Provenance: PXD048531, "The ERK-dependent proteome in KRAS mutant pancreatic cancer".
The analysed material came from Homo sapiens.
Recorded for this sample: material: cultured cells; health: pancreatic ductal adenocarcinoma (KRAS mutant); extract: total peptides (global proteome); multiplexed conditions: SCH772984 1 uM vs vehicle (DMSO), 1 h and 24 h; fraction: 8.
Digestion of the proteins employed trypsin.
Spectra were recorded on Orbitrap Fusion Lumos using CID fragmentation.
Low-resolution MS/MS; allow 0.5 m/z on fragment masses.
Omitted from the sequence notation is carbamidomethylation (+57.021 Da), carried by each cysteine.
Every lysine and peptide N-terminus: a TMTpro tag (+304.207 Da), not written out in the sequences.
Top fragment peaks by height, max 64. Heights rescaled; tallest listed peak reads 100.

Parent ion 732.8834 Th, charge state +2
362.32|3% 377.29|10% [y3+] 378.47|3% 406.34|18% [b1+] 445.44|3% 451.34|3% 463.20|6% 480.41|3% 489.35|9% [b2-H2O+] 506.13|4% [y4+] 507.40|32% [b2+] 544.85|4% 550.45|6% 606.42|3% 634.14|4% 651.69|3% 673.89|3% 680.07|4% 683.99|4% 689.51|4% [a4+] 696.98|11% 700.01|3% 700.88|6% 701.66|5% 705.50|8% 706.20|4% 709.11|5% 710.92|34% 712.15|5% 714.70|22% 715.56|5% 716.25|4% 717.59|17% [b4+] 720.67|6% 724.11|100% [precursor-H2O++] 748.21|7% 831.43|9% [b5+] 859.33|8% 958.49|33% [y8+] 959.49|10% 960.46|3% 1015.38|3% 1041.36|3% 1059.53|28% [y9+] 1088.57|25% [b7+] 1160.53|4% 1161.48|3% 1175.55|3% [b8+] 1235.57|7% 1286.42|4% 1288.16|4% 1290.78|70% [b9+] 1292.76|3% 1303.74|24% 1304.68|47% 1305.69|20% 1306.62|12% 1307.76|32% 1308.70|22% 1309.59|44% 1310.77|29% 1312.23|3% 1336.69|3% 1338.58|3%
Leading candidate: TTPLNQESDR
Posterior probability: 0.99
Modifications: only the fixed ones
Chemical formula: C54[13C]7H102N16[15N]2O23
Mass error: -1.2 ppm
Matched intensity: 43%
Backbone bonds with an ion: 8 of 9
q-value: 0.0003
Measured neutral mass: 1463.752 Da
Order not fixed by the main ion series: P3-L4